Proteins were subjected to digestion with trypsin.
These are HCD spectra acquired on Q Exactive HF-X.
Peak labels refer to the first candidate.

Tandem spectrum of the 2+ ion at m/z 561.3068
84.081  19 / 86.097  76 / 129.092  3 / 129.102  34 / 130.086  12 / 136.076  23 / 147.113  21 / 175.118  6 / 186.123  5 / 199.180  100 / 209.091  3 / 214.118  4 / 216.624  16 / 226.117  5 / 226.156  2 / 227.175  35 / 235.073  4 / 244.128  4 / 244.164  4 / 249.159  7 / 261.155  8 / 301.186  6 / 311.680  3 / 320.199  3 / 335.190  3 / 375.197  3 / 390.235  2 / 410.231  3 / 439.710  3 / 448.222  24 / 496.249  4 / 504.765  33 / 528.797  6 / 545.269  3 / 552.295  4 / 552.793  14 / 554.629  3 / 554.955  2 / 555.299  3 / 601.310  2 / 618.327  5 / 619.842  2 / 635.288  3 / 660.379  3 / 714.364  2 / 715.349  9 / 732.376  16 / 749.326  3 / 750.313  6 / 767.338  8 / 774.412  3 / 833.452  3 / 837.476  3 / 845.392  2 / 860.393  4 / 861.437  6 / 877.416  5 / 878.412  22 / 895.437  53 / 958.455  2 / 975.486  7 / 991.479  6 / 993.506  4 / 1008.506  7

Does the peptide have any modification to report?
The answer is no.

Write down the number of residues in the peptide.
The peptide is 9 residues long.

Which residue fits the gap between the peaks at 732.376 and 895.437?
The observed gap, 163.061, agrees with the residue mass of tyrosine (Y), 163.063.

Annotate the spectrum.
84.08 → imm(K-NH3)
86.10 → imm(L/I)
129.10 → y1-H2O
130.09 → y1-NH3
136.08 → imm(Y)
147.11 → y1
199.18 → a2
227.18 → b2
244.13 → y2-NH3
261.16 → y2
375.20 → y3
390.24 → b3
439.71 → y7-NH3²⁺
448.22 → y7²⁺
496.25 → y8-NH3²⁺
504.77 → y8²⁺
552.30 → precursor-H2O²⁺
552.79 → precursor-NH3²⁺
601.31 → y5-NH3
618.33 → y5
660.38 → b5
714.36 → y6-H2O
715.35 → y6-NH3
732.38 → y6
877.42 → y7-H2O
878.41 → y7-NH3
895.44 → y7
958.46 → b8-NH3
975.49 → b8
991.48 → y8-NH3
1008.51 → y8

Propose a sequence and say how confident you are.
LLYNRSNNK (prob. 0.99)

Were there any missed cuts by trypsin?
1, namely after R5.

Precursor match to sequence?
Since the calculated m/z is 561.3067, the error works out to +0.1 ppm.

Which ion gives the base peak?
What appears at m/z 199.180 is a2, namely the first 2 residues (LL), charge 1+, minus CO.

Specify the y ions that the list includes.
y1, y2, y3, y5, y6, y7 and y8.